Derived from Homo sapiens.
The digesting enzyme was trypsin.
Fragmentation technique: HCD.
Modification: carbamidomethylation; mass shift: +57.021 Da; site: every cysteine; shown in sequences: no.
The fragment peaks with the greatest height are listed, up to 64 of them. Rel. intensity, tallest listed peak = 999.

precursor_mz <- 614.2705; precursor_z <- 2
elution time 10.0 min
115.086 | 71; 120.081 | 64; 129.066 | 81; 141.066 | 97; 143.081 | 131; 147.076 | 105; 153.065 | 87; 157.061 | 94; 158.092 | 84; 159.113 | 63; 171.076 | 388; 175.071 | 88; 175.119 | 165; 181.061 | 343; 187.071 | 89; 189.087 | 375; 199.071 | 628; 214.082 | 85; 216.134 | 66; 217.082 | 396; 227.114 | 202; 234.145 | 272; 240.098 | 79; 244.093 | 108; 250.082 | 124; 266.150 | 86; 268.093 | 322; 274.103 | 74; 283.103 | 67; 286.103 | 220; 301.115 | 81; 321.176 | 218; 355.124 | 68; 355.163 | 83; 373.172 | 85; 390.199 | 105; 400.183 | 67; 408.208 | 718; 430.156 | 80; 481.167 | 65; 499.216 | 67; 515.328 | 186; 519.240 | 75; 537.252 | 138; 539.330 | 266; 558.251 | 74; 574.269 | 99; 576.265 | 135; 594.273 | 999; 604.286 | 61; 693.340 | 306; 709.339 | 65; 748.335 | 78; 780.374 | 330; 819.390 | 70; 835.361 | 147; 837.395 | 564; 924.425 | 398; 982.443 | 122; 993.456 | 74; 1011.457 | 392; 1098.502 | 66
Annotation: 234.145: y2 +SK, 321.176: y3 +S, 408.208: y4 +S, 537.252: y5 +E, 594.273: y6 +G, 693.340: y7 +V, 780.374: y8 +S, 837.395: y9 +G, 924.425: y10 +S, 1011.457: y11 +S, 217.082: b2 +[+42.0106]-SS, 216.134: y2-H2O, 390.199: y4-H2O, 519.240: y5-H2O, 576.265: y6-H2O, 819.390: y9-H2O, 993.456: y11-H2O, 199.071: b2-H2O, 286.103: b3-H2O, 430.156: b5-H2O, 189.087: a2, 147.076: internal SS-CO, 157.061: internal SS-H2O, 175.071: internal SS, 187.071: internal GE, 274.103: internal GES, 373.172: internal SVGE
Call: [+42.0106]-SSSSGSVGESSSK
Certainty: 0.99
Modified residues: acetylation on the N-terminus | Theoretical neutral mass: 1226.5263 Da | Error: +0.2 ppm | Cleavages seen: 10 of 12 | Organism: Homo sapiens | Neutral mass: 1226.526 Da | Order not shown by the fragments: S1-S2, S12-K13